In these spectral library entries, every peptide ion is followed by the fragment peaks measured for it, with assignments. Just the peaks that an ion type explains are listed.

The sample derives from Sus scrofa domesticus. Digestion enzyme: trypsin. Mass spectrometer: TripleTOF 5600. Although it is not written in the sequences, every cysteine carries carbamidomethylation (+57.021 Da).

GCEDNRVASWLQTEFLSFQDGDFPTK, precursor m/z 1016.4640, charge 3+
[120.082]=21 F immonium
[159.093]=8 W immonium
[218.061]=5 b2
[230.113]=7 internal QT
[242.152]=10 internal LQ
[248.161]=10 y2
[274.120]=12 internal SW
[277.119]=6 internal EF
[327.204]=9 y3-H2O
[345.213]=53 y3
[416.141]=8 internal QDGD
[474.268]=8 y4-H2O
[492.282]=44 y4
[664.329]=33 y6
[732.273]=21 b6
[779.366]=19 y7
[831.334]=16 b7
[874.382]=16 a8
[889.399]=6 y8-H2O
[890.380]=16 y8-NH3
[902.375]=30 b8
[907.403]=22 y8
[971.402]=14 b9-H2O
[989.407]=38 b9
[1054.483]=46 y9
[1123.517]=10 y10-H2O
[1141.515]=100 y10
[1147.488]=25 a10
[1175.485]=49 b10
[1254.602]=41 y11
[1260.575]=24 a11
[1270.543]=6 b11-H2O
[1288.567]=63 b11
[1401.669]=42 y12
[1416.629]=22 b12
[1793.796]=7 b15
Confidence in the match: very high

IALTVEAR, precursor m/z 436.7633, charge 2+
[157.135]=7 a2
[175.121]=5 y1
[185.128]=20 b2
[246.156]=9 y2
[298.215]=9 b3
[375.198]=13 y3
[399.261]=10 b4
[427.751]=7 parent-H2O++
[474.274]=24 y4
[575.316]=75 y5
[688.400]=100 y6
[759.438]=45 y7
Confidence in the match: very high

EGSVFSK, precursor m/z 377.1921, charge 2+
[129.101]=3 y1-H2O
[130.089]=3 y1-NH3
[147.114]=3 y1
[169.062]=2 b2-H2O
[216.135]=4 y2-H2O
[234.143]=39 y2
[355.160]=27 b4-H2O
[381.213]=100 y3
[480.289]=7 y4
[502.232]=10 b5-H2O
[567.306]=11 y5
[589.260]=2 b6-H2O
[624.336]=8 y6
Confidence in the match: very high

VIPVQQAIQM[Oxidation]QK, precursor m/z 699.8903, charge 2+
[129.102]=3 y1-H2O
[185.165]=14 a2
[213.163]=6 b2
[325.188]=9 internal PVQ
[422.211]=11 y3
[495.748]=5 y8++
[533.234]=6 y4-NH3
[550.266]=26 y4
[561.816]=8 y10-CH4SO++
[585.302]=8 y10-NH3++
[593.820]=100 y10++
[650.367]=8 y11++
[663.348]=14 y5
[670.396]=7 y6-CH4SO
[734.396]=14 y6
[845.413]=8 y7-NH3
[862.456]=24 y7
[973.469]=22 y8-NH3
[990.510]=34 y8
[1089.566]=10 y9
[1122.626]=16 y10-CH4SO
[1186.618]=41 y10
Confidence in the match: very high